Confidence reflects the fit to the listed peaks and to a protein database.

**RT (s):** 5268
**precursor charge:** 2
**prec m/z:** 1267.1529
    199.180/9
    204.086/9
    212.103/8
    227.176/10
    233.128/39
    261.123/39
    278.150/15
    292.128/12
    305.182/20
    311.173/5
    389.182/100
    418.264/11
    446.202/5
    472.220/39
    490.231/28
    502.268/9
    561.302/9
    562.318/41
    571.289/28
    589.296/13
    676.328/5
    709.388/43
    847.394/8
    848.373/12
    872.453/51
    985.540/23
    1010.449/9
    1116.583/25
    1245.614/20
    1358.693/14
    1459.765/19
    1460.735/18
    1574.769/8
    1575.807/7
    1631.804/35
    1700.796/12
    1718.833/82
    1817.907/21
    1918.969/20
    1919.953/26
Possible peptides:
* LLPYQTVSGDTLEMLYFGSLSAK: 99%
Modifications: none | Chemical formula: C116H181N25O36S | Monoisotopic mass: 2532.2822 Da | Precursor mass error: +3.6 ppm | Share of listed intensity explained: 78% | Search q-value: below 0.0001 | Protein match: Transmembrane protein 43 (DPMN_121041, A0A9D4JT86) | Species: Dreissena polymorpha | Order not shown by the fragments: P3-Q5, G18-S19, S21-K23
Assigned peaks: 199.180 [a2], 227.176 [b2], 233.128 [int PY-CO], 261.123 [int PY], 292.128 [int YQ], 305.182 [y3], 389.182 [int PYQ], 418.264 [y4], 490.231 [int PYQT], 502.268 [int LPYQ], 562.318 [y6], 589.296 [int PYQTV], 676.328 [int PYQTVS], 709.388 [y7], 872.453 [y8], 985.540 [y9], 1116.583 [y10], 1245.614 [y11], 1358.693 [y12], 1459.765 [y13], 1574.769 [y14], 1631.804 [y15], 1700.796 [y16-H2O], 1718.833 [y16], 1817.907 [y17], 1918.969 [y18]

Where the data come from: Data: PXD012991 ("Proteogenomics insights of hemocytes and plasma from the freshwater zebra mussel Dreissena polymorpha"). The sample analysed here came from Dreissena polymorpha. Cleavage enzyme: trypsin. The mass spectrometer was Q Exactive.